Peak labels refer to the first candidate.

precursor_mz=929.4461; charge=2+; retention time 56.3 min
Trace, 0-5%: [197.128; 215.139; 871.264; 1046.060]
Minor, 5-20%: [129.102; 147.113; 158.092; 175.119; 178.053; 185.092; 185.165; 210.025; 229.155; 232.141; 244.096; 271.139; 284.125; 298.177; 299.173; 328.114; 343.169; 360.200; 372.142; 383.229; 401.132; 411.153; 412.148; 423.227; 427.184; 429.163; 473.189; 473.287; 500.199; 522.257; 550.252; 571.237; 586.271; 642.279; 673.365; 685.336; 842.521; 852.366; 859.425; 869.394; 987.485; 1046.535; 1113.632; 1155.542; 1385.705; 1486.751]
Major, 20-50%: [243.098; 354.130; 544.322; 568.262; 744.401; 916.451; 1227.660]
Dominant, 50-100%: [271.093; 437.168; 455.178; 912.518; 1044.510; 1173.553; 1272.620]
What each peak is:
158.092 → y1-NH3
175.119 → y1
197.128 → int TI-H2O
215.139 → int TI
232.141 → y2
243.098 → a2
271.093 → b2
299.173 → int IQG
354.130 → b3-H2O
360.200 → y3
372.142 → b3
455.178 → b4-H2O
473.189 → b4
473.287 → y4
544.322 → y5
568.262 → b5-H2O
586.271 → b5
673.365 → y6
685.336 → b6
744.401 → y7
859.425 → y8
916.451 → y9
987.485 → y10
1044.510 → y11
1155.542 → y12-H2O
1173.553 → y12
1272.620 → y13
1385.705 → y14
1486.751 → y15
Likeliest peptide: [Delta:H(2)C(2)]-DETTIVEGAGDAEAIQGR
Confidence: 85%
PTMs: an acetaldehyde adduct on the N-terminus | Explained intensity: 67% | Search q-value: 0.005 | Source protein: Chaperonin GroEL 2 (groEL2, A0QQU5) | Protein positions: 326-343 | Neutral mass: 1856.878 Da

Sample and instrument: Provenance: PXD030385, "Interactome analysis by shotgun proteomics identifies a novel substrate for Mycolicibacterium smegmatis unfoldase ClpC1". Source species: Mycolicibacterium smegmatis MC2 155. Recorded for this sample: strain: MC2155; treatment: anti-FLAG co-immunoprecipitation. Digested with trypsin. The instrument used was Q Exactive.